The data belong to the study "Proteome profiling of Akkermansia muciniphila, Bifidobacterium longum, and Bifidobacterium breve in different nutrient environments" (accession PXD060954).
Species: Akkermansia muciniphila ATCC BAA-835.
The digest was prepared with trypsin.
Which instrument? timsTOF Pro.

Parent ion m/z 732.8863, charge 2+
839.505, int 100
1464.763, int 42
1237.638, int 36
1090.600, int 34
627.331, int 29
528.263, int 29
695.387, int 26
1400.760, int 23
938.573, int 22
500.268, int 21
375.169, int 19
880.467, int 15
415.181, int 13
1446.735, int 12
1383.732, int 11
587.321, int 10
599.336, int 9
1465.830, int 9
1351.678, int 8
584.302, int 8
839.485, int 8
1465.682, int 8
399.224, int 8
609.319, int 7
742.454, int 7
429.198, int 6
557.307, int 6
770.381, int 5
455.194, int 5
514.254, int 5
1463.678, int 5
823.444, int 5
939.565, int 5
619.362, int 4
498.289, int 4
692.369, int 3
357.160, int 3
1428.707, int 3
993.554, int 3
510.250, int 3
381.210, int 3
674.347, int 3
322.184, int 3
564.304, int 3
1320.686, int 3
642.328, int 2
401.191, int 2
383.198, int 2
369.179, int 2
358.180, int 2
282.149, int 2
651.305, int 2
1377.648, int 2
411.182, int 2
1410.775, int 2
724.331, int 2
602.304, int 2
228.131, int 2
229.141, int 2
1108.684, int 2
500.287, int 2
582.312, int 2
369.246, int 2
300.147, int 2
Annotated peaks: prec+ = 1464.763, y10+ = 1237.638, y9+ = 1090.600, y5+ = 695.387, b3+ = 375.169, y7+ = 880.467, y11+ = 1351.678, b7+ = 770.381, b4-NH3+ = 455.194, y6+ = 823.444, b3-H2O+ = 357.160, y8+ = 993.554, y2+ = 322.184, b6+ = 642.328, internal M(+15.99)PL = 358.180, b2+ = 228.131
Likeliest peptide: LNM(+15.99)PLGQPYLFR (99%)
Modified residues: oxidation on M3
Formula: C68H105N17O17S
Calculated mass: 1463.7595 Da
Mass error: -1.0 ppm
Bonds covered: 8 of 11
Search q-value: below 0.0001
Species: Akkermansia muciniphila